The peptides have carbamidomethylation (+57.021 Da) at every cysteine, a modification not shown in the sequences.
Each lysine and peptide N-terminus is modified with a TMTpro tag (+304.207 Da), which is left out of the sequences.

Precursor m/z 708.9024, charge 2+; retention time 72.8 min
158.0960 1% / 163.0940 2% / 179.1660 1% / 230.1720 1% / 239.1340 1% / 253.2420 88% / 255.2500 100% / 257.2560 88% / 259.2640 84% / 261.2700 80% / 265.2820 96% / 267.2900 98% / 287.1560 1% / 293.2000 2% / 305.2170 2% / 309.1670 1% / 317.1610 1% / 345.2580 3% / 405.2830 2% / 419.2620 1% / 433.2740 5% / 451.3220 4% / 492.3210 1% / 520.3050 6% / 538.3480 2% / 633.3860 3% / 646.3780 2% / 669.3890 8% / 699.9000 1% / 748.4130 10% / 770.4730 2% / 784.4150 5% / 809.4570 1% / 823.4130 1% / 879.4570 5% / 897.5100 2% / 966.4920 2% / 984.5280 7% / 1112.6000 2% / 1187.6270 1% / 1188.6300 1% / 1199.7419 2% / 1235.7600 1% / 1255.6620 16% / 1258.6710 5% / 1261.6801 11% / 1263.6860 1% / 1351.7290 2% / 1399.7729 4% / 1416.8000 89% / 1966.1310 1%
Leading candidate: QSIDMSK
Confidence in the match: 90%
Molecular formula: C48[13C]14H107N11[15N]4O19S
Share of listed intensity explained: 17%
Cleavages seen: 6 of 6
Observed mass: 1415.790 Da
Identified fragments: 1416.80: p, 748.41: b4, 669.39: y3, 984.53: y6, 520.31: b2, 784.42: y4, 879.46: b5, 433.27: b1, 451.32: y1, 633.39: b3, 405.28: a1, 966.49: b6, 897.51: y5, 538.35: y2, 699.90: p-H2O²⁺

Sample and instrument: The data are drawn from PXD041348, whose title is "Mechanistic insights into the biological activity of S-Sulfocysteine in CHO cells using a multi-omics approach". Organism of origin: Cricetulus griseus. Recorded for this sample: run type: fraction series; strain: CHO-K1 GS; material: cells; extract: tryptic peptides, high pH reversed-phase fraction; fraction: fraction 3. Proteolysis: trypsin. The spectra were recorded on timsTOF Pro.